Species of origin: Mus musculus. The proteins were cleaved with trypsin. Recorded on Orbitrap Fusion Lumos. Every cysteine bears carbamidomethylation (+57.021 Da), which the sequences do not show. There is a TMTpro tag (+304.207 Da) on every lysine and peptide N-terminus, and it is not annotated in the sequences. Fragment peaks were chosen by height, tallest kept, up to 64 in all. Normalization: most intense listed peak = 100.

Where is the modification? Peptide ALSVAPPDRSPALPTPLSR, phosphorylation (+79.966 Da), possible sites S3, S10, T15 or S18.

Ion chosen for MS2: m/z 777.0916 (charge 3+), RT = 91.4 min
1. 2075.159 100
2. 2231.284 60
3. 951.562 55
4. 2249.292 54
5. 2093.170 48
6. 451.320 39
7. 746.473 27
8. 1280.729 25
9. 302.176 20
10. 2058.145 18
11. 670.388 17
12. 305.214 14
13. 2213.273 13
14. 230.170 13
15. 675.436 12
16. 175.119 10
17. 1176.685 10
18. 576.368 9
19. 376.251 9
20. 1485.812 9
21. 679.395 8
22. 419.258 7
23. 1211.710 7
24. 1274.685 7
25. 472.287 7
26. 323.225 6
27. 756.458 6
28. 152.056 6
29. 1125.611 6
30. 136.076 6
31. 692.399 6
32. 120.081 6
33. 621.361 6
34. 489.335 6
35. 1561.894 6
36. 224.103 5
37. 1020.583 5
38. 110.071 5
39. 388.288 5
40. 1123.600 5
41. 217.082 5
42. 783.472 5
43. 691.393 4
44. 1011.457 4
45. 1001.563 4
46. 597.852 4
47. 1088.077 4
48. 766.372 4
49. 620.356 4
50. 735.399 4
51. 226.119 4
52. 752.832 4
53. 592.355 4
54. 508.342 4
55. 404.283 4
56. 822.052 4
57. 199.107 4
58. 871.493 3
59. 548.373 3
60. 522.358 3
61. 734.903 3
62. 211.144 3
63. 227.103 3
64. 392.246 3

S10 bears the modification, and the peptide is ALSVAPPDRS[Phospho]PALPTPLSR. When tested against y6 at 670.388, y7 at 783.472 and y9 at 951.562, the placement at S10 holds and the placement at T15 does not. S10 accounts for b3 at 576.368, b4 at 675.436 and b5 at 746.473, which S3 cannot do. S10 fits y4 at 472.287, y6 at 670.388 and y9 at 951.562; the alternative, S18, fails to.

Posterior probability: 99%
Marked peaks: y1 175.119, y4 472.287, y6 670.388, y7 783.472, y9 951.562, b1 376.251, b2 489.335, b3 576.368, b4 675.436, b5 746.473, b9 1211.710, y10-98 1020.583, y11-98 1176.685, y14-98 1485.812, b10-98 1280.729, b13-98 1561.894, a3 548.373, cleaved tag 305.214